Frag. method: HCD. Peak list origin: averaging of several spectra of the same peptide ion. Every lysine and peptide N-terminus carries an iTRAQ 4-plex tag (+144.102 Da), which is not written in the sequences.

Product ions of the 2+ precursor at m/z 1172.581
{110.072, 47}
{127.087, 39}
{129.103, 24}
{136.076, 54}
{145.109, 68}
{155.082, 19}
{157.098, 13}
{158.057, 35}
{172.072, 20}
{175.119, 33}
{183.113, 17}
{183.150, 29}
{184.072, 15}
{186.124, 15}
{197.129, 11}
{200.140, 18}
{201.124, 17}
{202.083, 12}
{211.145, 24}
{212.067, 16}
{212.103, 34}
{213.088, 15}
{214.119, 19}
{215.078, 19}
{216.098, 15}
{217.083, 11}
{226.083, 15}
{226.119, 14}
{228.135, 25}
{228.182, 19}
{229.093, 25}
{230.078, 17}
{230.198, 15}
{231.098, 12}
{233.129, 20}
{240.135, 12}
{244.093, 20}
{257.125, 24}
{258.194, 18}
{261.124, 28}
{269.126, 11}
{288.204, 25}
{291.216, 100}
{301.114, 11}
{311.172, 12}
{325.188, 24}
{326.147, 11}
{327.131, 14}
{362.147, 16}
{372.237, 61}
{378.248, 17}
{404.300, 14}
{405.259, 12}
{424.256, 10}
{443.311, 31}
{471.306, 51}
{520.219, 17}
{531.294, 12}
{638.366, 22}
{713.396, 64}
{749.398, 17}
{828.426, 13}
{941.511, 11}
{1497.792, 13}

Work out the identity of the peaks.
175.119	y1 +R
288.204	y2 +L
531.294	y4 +NE
258.194	b1 +I
372.237	b2 +N
471.306	b3 +V
749.398	b5 +YD
713.396	y6-H3PO4
828.426	y7-H3PO4
941.511	y8-H3PO4
1497.792	y13-H3PO4
230.198	a1
443.311	a3
136.076	imm Y
145.109	cleaved tag

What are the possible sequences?
INVYDNESLLLDLS[Phospho]NELR
Assignment confidence: very high

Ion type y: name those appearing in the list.
y1, y2 and y4.

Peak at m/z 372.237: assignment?
Peak m/z 372.237 -> b2: the first 2 residues (IN), charge 1+.

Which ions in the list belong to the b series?
b1, b2, b3 and b5.